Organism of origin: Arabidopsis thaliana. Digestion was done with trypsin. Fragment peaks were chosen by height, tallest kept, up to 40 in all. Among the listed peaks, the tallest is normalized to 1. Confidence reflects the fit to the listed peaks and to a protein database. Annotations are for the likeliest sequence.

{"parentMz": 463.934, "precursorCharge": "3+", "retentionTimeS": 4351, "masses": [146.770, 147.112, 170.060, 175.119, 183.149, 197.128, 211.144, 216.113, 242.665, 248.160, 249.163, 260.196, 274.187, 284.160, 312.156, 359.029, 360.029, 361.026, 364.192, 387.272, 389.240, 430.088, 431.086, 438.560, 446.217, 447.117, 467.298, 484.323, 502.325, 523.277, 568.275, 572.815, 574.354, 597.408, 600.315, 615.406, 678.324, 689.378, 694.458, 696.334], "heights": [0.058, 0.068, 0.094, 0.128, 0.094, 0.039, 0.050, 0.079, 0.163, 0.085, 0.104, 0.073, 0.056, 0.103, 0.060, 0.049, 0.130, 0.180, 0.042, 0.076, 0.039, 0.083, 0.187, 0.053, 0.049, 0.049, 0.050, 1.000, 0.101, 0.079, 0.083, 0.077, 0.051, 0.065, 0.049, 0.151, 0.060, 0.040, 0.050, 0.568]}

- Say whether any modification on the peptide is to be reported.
  Negative.

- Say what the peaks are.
  175.119: y1
274.187: y2
387.272: y3
484.323: y4
242.665: y4(2+)
597.408: y5
694.458: y6
568.275: b4
696.334: b6
467.298: y4-NH3
678.324: b6-H2O
183.149: internal-PL-CO
211.144: internal-PL

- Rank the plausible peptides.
  KEYFAGPLPLVR, probability 99%